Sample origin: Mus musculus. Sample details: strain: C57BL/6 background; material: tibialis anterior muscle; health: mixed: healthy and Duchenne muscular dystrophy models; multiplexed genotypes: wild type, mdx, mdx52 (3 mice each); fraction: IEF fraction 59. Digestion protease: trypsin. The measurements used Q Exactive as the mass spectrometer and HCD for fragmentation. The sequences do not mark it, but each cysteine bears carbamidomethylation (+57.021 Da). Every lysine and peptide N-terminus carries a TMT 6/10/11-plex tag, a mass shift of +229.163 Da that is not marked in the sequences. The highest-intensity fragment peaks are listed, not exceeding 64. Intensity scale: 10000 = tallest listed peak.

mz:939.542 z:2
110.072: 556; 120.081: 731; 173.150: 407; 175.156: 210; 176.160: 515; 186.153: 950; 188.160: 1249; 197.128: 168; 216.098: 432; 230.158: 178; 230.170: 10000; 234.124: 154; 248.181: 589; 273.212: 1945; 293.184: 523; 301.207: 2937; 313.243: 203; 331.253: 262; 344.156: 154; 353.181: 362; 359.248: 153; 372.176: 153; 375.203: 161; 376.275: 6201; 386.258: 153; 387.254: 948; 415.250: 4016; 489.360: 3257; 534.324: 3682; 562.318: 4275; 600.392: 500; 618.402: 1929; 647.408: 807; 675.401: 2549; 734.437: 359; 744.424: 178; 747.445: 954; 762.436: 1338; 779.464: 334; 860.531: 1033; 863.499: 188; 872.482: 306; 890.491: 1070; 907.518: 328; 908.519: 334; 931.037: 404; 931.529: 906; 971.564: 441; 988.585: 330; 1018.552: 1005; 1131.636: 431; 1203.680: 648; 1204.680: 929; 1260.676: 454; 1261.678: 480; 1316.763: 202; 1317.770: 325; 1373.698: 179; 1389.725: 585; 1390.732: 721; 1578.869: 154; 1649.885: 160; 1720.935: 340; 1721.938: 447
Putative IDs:
* ANFLSQQLEEIK	very strong, 99%
PTMs: only the fixed ones; Molecular formula: C79[13C]8H142N18[15N]2O25; Calculated mass: 1877.0664 Da; Share of listed intensity explained: 85%; Measured neutral mass: 1877.069 Da
Fragment ions:
* 120.081 = imm(F)
* 216.098 = int(SQ)
* 230.170 = cleaved tag
* 273.212 = a1
* 301.207 = b1
* 344.156 = int(SQQ)
* 359.248 = y1-NH3
* 372.176 = int(LEE)
* 375.203 = int(NFL)
* 376.275 = y1
* 387.254 = a2
* 415.250 = b2
* 489.360 = y2
* 534.324 = a3
* 562.318 = b3
* 600.392 = y3-H2O
* 618.402 = y3
* 647.408 = a4
* 675.401 = b4
* 734.437 = a5
* 744.424 = b5-H2O
* 747.445 = y4
* 762.436 = b5
* 860.531 = y5
* 872.482 = b6-H2O
* 890.491 = b6
* 971.564 = y6-NH3
* 988.585 = y6
* 1018.552 = b7
* 1131.636 = b8
* 1203.680 = y8
* 1204.680 = y8 M+1
* 1260.676 = b9
* 1261.678 = b9 M+1
* 1316.763 = y9
* 1317.770 = y9 M+1
* 1389.725 = b10
* 1390.732 = b10 M+1